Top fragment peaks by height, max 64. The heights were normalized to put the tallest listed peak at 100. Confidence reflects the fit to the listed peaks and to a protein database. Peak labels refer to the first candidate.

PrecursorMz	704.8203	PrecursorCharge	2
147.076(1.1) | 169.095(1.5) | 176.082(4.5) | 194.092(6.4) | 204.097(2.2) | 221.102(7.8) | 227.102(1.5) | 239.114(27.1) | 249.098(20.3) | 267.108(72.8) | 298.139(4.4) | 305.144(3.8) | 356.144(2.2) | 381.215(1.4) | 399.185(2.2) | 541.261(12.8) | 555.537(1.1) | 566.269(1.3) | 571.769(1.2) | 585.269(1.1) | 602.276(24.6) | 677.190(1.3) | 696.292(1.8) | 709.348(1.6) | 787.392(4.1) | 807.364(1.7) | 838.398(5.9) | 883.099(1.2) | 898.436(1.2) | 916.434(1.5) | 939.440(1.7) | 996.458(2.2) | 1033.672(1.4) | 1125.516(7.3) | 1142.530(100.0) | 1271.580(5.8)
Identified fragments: [(147.076, "y_1 +Q"), (204.097, "y_2 +G"), (305.144, "y_3 +T"), (602.276, "y_6 +PAE"), (787.392, "y_8 +GK"), (916.434, "y_9 +E"), (1142.530, "y_11 +PE"), (571.769, "y_11(2+)"), (1271.580, "y_12 +E"), (267.108, "b_2 +HE"), (807.364, "b_7"), (249.098, "b_2-H2O"), (239.114, "a_2"), (169.095, "int. PA"), (227.102, "int. EP"), (298.139, "int. PAE"), (356.144, "int. EPE"), (399.185, "int. PAET"), (541.261, "int. PEEGK")]
Best hit: HEPEEGKPAETGQ (confidence 99%)
Mods: none; Calculated mass: 1407.6266 Da; Share of listed intensity explained: 86%; Bonds covered: 8 of 12; Neutral mass: 1407.626 Da

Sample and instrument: Taxonomy: Arabidopsis thaliana. The digesting enzyme was trypsin.